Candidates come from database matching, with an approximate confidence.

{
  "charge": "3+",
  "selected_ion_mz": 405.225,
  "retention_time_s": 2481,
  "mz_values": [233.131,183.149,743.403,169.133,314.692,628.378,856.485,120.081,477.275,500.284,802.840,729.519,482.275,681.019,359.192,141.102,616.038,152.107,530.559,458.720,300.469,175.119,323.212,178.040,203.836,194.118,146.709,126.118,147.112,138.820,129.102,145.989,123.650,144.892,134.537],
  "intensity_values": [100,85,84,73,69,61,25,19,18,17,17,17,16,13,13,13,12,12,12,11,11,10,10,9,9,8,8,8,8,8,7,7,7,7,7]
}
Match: M(ox)IPIDIRPDK
Estimated confidence: 99%
Modified residues: oxidation on M1; Molecular formula: C53H92N14O16S; Calculated monoisotopic mass: 1212.6536 Da; Share of listed intensity explained: 49%; Backbone bonds with an ion: 6 of 9; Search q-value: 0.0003; Source protein: Poly(3-hydroxyalkanoate) polymerase subunit PhaC (THSYN_06910, A0A2K8U579); Measured neutral mass: 1212.653 Da
Explained peaks: {"147.112": "y1+", "359.192": "y3+", "628.378": "y5+", "314.692": "y5++", "743.403": "y6+", "856.485": "y7+", "477.275": "y8++", "129.102": "y1-H2O+", "233.131": "a2+", "482.275": "internal DIRP"}

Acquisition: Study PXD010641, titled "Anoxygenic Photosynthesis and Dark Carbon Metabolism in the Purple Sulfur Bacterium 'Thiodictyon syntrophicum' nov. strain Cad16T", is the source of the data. This sample is of Candidatus Thiodictyon syntrophicum str. Cad16 origin. Conditions of this sample: strain: Cad16T; genome: GCA_002813775.1; material: cells from in situ dialysis bag culture; medium: autotrophic Pfennig's medium II; setting: Lake Cadagno chemocline, in situ. Digestion: trypsin. How were the spectra acquired? On Q Exactive, using HCD.